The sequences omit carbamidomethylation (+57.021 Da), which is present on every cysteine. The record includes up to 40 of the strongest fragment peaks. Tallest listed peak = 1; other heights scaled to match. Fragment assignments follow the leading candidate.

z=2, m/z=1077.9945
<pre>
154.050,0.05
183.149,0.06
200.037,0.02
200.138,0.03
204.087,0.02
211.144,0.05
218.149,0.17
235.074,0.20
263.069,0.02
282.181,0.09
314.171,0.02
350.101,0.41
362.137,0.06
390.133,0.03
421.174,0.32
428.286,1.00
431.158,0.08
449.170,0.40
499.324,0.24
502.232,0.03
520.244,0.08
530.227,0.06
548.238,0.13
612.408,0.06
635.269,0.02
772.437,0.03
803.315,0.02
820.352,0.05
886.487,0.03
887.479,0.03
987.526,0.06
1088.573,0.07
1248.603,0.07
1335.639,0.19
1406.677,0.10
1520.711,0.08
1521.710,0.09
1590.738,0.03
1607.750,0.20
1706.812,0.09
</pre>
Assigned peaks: [(428.286, "y4"), (350.101, "b3"), (449.170, "b4"), (421.174, "a4"), (499.324, "y5"), (1607.750, "y15"), (235.074, "b2"), (1335.639, "y12"), (218.149, "y2"), (548.238, "b5"), (1406.677, "y13"), (282.181, "int. LAP"), (1521.710, "y14 iso1"), (1706.812, "y16"), (431.158, "b4-H2O"), (520.244, "a5"), (1520.711, "y14"), (1248.603, "y11"), (1088.573, "y10"), (987.526, "y9"), (530.227, "b5-H2O"), (612.408, "y6"), (183.149, "int. PL-CO"), (362.137, "int. M[Oxidation]DV"), (820.352, "b8"), (211.144, "int. PL"), (772.437, "y7"), (886.487, "y8"), (200.138, "y2-H2O"), (314.171, "int. DVV"), (263.069, "int. M[Oxidation]D"), (635.269, "b6")]
Assignment: SM[Oxidation]DVVSNASCTTNCLAPLAK
Match confidence: very strong
Mods: oxidation on M2
Calculated mass: 2153.9755 Da
Error: -0.5 ppm
Cleavages seen: 16 of 19
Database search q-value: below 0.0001
Precursor neutral mass: 2153.974 Da

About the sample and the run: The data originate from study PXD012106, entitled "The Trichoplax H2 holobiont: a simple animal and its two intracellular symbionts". Source species: Trichoplax sp. H2. Sample conditions: material: whole animals. Proteins were cut into peptides with trypsin. Instrument: Q Exactive; fragmentation: HCD.